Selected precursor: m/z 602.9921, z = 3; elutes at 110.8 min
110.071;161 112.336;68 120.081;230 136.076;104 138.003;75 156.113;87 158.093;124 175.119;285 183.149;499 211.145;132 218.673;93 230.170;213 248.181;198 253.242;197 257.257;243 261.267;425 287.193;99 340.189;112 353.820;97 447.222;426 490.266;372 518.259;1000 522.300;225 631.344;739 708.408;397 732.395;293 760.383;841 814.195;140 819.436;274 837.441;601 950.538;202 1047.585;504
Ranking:
1. [TMT6plex]-GC[Carbamidomethyl]ALEPIQ[Deamidated]SVSFLR [0.99]
Molecular formula: C77[13C]4H132N19[15N]O24S
Calculated mass: 1805.9549 Da
Matched intensity: 80%
Backbone bonds with an ion: 10 of 13
Taxon: Mus musculus
Measured neutral mass: 1805.954 Da
Stretches of unproven order: S9-V10, S11-L13
Matched peaks: 518.26 [b3] | 760.38 [b5] | 631.34 [b4] | 837.44 [y7] | 1047.59 [y9] | 183.15 [internal-PI-CO] | 447.22 [b2] | 708.41 [y6] | 490.27 [a3] | 732.40 [a5] | 175.12 [y1] | 819.44 [y7-H2O] | 120.08 [F immonium] | 522.30 [y4] | 230.17 [cleaved tag] | 950.54 [y8] | 211.15 [internal-PI] | 158.09 [y1-NH3] | 340.19 [internal-LEP] | 287.19 [b1]

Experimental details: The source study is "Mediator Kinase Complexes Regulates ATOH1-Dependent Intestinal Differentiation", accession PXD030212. Sample from Mus musculus. Experimental condition: material: small intestinal organoids. Protein digestion was performed with trypsin. The data come from Orbitrap Exploris 480.